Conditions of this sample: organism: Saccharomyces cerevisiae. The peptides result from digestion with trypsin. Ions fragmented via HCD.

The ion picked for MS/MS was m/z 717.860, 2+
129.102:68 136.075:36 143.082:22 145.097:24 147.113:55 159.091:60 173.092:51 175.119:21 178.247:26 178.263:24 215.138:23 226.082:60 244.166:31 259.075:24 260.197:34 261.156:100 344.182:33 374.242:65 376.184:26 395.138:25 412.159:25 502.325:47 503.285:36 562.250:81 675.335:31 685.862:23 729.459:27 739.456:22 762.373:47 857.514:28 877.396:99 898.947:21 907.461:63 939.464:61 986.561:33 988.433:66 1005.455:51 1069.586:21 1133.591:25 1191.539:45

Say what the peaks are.
- 129.10: y1-H2O
- 147.11: y1
- 173.09: b2
- 502.33: y4
- 260.20: y2
- 986.56: y8
- 857.51: y7
- 729.46: y6
- 1133.59: y9
- 145.10: a2
- 685.86: p-CH4SO++
- 1069.59: y9-CH4SO

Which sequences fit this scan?
TAEM[+15.9949]EQQVEILK (confidence 0.99)

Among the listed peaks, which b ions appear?
b2.

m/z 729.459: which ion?
The ion observed at m/z 729.459 is y6. It represents the last 6 residues (QVEILK), charge 1+.

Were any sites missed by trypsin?
None.

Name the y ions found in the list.
y1, y2, y4, y6, y7, y8 and y9.